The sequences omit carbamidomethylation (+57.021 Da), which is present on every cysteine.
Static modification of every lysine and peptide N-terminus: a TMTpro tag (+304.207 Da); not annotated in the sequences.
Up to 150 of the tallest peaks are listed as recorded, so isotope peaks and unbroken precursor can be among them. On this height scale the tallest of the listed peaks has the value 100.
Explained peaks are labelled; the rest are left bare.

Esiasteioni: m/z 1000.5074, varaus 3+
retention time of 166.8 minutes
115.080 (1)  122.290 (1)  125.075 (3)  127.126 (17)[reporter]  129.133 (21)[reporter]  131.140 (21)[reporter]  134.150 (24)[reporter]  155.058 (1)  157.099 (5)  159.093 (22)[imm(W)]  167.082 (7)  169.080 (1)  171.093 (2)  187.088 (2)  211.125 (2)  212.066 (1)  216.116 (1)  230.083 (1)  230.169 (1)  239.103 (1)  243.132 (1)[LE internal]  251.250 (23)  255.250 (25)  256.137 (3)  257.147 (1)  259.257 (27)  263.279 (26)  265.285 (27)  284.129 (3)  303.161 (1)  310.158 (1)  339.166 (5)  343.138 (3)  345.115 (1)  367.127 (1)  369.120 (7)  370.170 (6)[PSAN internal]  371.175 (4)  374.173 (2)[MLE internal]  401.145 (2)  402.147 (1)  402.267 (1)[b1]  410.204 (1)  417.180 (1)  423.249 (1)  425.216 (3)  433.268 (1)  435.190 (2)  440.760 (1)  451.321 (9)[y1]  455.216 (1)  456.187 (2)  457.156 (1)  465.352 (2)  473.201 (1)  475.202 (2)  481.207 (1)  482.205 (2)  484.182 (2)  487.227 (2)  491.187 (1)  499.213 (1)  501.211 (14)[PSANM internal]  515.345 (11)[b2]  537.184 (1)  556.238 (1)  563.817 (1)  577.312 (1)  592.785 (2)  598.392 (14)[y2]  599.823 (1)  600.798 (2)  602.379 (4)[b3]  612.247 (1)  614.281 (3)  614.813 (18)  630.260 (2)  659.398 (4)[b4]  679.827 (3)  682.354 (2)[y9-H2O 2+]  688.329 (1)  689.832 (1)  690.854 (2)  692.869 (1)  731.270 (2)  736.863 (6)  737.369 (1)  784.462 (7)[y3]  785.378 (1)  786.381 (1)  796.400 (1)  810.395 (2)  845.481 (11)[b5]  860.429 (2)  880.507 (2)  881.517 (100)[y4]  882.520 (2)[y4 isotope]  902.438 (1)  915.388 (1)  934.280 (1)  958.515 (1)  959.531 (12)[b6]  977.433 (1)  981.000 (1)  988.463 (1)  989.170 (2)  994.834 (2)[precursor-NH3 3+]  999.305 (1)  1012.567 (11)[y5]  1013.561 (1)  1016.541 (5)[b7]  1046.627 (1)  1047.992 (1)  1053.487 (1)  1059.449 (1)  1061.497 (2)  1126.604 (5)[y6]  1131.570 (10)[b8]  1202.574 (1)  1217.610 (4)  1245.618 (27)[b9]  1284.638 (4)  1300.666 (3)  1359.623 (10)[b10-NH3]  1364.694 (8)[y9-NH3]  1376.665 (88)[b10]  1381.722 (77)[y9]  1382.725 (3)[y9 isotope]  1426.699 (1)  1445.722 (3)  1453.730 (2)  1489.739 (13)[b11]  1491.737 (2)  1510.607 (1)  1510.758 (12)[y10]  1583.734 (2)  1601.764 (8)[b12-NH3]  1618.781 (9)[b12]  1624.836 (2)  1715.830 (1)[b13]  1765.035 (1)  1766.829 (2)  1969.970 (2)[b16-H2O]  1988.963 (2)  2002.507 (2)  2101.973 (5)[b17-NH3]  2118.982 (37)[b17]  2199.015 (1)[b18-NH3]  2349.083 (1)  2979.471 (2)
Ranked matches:
  PISGWNGDNMLEPSANMPWFK | very strong
Error: +1.2 ppm
Share of listed intensity explained: 66%
Cleavages seen: 19 of 20

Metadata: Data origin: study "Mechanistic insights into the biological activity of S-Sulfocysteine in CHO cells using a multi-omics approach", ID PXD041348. Sample: Cricetulus griseus. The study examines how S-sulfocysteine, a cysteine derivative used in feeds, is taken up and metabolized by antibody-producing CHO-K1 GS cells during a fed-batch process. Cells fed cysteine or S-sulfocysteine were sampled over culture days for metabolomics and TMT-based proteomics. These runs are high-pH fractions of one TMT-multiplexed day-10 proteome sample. Recorded for this sample: run type: fraction series; strain: CHO-K1 GS; material: cells; extract: tryptic peptides, high pH reversed-phase fraction; fraction: fraction 4. The digest was prepared with trypsin. Spectra from timsTOF Pro.